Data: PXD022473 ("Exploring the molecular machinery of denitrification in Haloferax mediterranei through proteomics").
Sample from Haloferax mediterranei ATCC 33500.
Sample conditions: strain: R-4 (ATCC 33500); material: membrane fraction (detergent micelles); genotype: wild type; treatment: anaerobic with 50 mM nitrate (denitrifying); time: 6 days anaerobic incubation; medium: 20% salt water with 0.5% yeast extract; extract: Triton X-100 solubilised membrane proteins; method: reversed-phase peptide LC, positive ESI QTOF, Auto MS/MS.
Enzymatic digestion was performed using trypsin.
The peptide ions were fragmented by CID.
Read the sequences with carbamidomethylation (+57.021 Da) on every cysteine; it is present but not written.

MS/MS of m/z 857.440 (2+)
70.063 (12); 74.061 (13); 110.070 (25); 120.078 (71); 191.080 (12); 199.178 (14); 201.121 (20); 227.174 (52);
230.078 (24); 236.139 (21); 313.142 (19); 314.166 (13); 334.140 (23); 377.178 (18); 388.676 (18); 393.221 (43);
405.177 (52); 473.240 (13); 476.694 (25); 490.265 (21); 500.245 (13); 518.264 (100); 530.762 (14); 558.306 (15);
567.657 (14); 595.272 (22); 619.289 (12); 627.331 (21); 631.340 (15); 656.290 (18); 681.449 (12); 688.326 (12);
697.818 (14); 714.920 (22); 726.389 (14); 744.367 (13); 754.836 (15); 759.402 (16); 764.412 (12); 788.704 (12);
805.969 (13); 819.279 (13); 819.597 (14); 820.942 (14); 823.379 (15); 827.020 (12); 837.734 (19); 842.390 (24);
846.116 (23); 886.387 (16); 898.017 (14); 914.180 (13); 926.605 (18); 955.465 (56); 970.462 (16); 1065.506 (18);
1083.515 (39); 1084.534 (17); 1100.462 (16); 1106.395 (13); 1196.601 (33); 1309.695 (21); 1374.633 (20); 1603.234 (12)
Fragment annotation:
* 120.078 = imm. F
* 227.174 = int(LI)
* 230.078 = int(ND)
* 334.140 = b3
* 393.221 = y3
* 405.177 = b4
* 490.265 = a5
* 500.245 = b5-H2O
* 518.264 = b5
* 627.331 = y5
* 631.340 = b6
* 726.389 = y6
* 759.402 = b7
* 764.412 = y13^2
* 955.465 = y8
* 970.462 = b9-H2O
* 1065.506 = y9-H2O
* 1083.515 = y9
* 1196.601 = y10
* 1309.695 = y11
First choice: ADFALIQNDVAYFAR
Match confidence: very high, 99%
PTMs: none; Elemental formula: C79H116N20O23; Bond coverage: 9 of 14; Precursor neutral mass: 1712.865 Da; Order taken from the database: A1-D2, N8-D9, A11-Y12, F13-R15